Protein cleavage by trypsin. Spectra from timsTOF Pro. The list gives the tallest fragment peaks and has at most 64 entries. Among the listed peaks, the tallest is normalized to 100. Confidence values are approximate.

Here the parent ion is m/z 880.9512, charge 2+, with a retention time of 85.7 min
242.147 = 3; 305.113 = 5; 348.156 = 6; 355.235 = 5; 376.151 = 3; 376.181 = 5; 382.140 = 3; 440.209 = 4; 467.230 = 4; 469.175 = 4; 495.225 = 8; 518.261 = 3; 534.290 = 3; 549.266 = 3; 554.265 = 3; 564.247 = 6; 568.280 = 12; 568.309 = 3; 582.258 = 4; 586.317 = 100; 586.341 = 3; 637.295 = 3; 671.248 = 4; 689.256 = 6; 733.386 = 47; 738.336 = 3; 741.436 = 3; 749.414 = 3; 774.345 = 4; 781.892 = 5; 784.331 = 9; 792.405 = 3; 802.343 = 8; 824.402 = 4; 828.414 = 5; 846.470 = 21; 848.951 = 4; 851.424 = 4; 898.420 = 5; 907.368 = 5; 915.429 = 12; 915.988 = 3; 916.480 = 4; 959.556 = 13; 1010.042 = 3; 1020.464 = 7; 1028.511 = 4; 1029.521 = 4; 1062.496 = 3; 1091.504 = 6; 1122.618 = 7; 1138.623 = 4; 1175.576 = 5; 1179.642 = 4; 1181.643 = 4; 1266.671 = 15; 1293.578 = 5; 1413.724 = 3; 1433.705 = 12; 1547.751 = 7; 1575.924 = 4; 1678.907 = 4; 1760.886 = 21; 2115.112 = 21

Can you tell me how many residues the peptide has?
15 amino acid residues.

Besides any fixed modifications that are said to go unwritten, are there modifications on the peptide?
Yes, the peptide bears oxidation on M3.

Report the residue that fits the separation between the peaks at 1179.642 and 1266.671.
A residue mass of 87.032, that of serine (S), matches the observed gap of 87.029.

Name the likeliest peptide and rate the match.
#1 ISM[Oxidation]FSGYLLFPIDNK (prob. 99%)

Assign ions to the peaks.
348.156 is b3+, 376.181 is y3+, 382.140 is internal SM[Oxidation]F, 467.230 is a4+, 469.175 is internal SM[Oxidation]FS, 495.225 is b4+, 518.261 is b5-CH4SO+, 554.265 is a5+, 564.247 is b5-H2O+, 568.309 is y5-H2O+, 582.258 is b5+, 586.317 is y5+, 733.386 is y6+, 774.345 is a7+, 784.331 is b7-H2O+, 792.405 is y14-CH4SO++, 802.343 is b7+, 824.402 is y14++, 846.470 is y7+, 848.951 is prec-CH4SO++, 851.424 is b8-CH4SO+, 915.429 is b8+, 959.556 is y8+, 1028.511 is b9+, 1029.521 is b9+ isotope, 1122.618 is y9+, 1175.576 is b10+, 1179.642 is y10+, 1266.671 is y11+, 1413.724 is y12+, 1760.886 is prec+
Probable co-eluting peptide: LQIIMAALDENDTWK [z=2] - 242.147 is b2+, 355.235 is b3+, 549.266 is y4+, 741.436 is b7+, 1020.464 is y8+, 1091.504 is y9+, 1293.578 is y11+